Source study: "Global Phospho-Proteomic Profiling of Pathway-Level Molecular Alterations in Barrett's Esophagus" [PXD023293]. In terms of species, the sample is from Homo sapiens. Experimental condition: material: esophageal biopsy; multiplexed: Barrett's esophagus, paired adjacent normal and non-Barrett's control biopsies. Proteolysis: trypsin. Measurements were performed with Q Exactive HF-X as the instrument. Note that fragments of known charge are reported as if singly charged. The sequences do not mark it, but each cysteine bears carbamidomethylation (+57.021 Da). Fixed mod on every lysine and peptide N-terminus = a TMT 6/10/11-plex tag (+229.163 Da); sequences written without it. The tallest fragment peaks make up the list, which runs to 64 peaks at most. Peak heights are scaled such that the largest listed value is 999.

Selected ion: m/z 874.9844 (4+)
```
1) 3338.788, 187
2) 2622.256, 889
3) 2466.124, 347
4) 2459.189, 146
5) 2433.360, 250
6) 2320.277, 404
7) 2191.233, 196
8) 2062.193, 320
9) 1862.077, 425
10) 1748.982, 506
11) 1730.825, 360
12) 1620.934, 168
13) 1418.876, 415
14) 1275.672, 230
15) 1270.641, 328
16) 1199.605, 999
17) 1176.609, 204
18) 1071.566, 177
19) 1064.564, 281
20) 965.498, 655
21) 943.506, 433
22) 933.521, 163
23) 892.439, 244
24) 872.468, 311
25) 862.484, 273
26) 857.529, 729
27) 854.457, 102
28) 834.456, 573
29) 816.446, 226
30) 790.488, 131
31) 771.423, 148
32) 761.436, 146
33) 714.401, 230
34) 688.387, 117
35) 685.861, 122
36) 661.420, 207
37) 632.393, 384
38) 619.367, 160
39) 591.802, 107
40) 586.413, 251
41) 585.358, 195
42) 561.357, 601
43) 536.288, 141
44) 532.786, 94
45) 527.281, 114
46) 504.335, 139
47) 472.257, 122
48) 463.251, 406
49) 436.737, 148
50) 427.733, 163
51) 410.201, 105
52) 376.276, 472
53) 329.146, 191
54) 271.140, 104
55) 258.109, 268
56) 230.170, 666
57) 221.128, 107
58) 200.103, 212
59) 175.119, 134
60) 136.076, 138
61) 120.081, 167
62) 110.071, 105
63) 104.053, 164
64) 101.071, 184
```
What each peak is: y1 (376.276), y3 (661.420), y8 (1418.876), y10 (1620.934), y11 (1748.982), y12 (1862.077), y14 (2062.193), y15 (2191.233), y16 (2320.277), y17 (2433.360), b3 (619.367), b5 (834.456), b6 (965.498), b7 (1064.564), b4-H2O (688.387), b5-H2O (816.446), int QMVI (472.257), imm Q (101.071), imm M (104.053), imm F (120.081), cleaved tag (230.170)
Rank 1: FLESQMVIEESILQSDKALTDREK
Conf.: confident
Mods: only the fixed ones | Chemical formula: C145[13C]12H261N34[15N]3O49S | Precursor error: -0.5 ppm | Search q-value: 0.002 | Source protein: Guanylate-binding protein 6 (GBP6, Q6ZN66) | Residues: 463-486 | Measured neutral mass: 3495.908 Da | Order not shown by the fragments: F1-E3, S4-Q5, S11-I12, S15-D16, K17-D21, R22-E23